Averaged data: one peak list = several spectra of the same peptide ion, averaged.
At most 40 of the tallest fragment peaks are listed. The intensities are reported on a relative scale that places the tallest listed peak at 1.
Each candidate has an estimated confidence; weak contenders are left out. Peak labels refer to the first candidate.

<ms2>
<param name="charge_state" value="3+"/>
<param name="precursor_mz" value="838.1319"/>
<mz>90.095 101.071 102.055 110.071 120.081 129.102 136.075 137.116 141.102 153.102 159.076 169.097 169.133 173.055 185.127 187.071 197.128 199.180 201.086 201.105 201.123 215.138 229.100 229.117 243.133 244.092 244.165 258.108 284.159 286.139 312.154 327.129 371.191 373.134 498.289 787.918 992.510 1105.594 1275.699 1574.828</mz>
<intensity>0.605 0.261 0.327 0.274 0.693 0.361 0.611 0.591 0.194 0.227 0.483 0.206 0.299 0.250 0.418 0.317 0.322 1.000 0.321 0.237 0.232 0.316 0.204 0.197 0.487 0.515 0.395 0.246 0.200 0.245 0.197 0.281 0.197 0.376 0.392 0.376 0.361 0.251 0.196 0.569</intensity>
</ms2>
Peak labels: {"y1": 185.13, "y4": 498.29, "y8": 992.51, "y9": 1105.59, "y11": 1275.70, "y14": 1574.83, "y14^2+": 787.92, "a2": 199.18, "int DGA": 244.09, "int GAE": 258.11, "int IDG": 286.14, "int GAEL": 371.19, "int DGAE": 373.13, "Imm-E": 102.06}
Interpretation: IIDGAELLIPMAGLINK[Label:13C(6)15N(2)]EDELAR[Label:13C(6)15N(4)]
Est. probability: 90%
Lower-ranked matches: -
Chemical formula: C98[13C]12H188N22[15N]6O35S
Calculated monoisotopic mass: 2511.3737 Da
Order taken from the database: I1-I9, P10-A12, G13-L14, N16-D19, E20-A22

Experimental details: In terms of species, the sample is from Escherichia coli. MS/MS fragmentation: HCD.